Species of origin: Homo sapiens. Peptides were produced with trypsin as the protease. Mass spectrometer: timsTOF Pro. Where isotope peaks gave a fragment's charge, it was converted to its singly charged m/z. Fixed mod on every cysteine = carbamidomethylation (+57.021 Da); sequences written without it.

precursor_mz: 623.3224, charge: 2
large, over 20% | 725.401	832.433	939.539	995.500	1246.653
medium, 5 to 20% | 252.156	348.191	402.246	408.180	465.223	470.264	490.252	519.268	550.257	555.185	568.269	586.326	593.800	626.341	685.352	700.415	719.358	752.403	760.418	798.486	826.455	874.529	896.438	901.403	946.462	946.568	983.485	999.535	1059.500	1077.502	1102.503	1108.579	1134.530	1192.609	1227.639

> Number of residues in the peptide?
Residues: 10.

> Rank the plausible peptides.
HLYLAENMVR
Confidence: 99%

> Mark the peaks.
y4+ 519.268
y6+ 719.358
y7+ 832.433
y8+ 995.500
y9+ 1108.579
int. YLA 348.191

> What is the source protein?
Matrix-remodeling-associated protein 5 (MXRA5, Q9NR99), residues 187 to 196.

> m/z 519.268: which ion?
The peak at m/z 519.268 belongs to y4+, i.e. the last 4 residues (NMVR), charge 1+.

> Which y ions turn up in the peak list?
y4, y6, y7, y8 and y9.

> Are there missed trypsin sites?
Missed cleavages: none.